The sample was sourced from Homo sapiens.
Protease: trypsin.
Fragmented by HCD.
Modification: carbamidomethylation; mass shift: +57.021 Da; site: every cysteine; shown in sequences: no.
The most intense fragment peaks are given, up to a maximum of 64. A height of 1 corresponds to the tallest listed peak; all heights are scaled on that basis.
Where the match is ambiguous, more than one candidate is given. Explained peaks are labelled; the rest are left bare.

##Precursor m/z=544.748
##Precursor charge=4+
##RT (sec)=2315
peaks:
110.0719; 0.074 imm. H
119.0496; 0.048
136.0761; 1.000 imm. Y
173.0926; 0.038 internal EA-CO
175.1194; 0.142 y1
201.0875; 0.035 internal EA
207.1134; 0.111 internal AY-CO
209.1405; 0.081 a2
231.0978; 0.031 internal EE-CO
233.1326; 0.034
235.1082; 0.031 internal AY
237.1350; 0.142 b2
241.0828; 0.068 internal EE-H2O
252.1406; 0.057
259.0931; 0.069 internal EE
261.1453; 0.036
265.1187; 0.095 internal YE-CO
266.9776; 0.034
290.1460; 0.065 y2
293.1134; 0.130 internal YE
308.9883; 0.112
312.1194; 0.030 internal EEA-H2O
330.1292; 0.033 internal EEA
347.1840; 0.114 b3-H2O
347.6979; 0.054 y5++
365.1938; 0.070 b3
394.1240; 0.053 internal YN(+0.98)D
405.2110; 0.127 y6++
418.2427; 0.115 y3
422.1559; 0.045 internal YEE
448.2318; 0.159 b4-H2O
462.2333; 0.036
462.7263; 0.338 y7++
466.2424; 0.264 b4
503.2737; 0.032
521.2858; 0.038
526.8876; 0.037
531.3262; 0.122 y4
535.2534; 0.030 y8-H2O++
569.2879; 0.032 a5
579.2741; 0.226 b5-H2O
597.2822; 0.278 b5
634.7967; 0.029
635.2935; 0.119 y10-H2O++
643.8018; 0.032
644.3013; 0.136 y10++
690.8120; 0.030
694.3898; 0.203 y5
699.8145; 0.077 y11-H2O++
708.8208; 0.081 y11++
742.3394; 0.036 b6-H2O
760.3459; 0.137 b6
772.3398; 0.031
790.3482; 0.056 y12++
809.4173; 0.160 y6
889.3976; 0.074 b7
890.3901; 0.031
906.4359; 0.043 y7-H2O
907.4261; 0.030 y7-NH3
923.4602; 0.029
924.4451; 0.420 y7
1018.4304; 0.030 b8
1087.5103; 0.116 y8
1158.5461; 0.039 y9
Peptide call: HVQTMYEEAYN(+0.98)DYLKDR (prob. 0.99)
Source protein: Tetraspanin-2 (TSPAN2, O60636)
Protein's organism: Homo sapiens
Measured neutral mass: 2174.963 Da
Order not fixed by the main ion series: H1-V2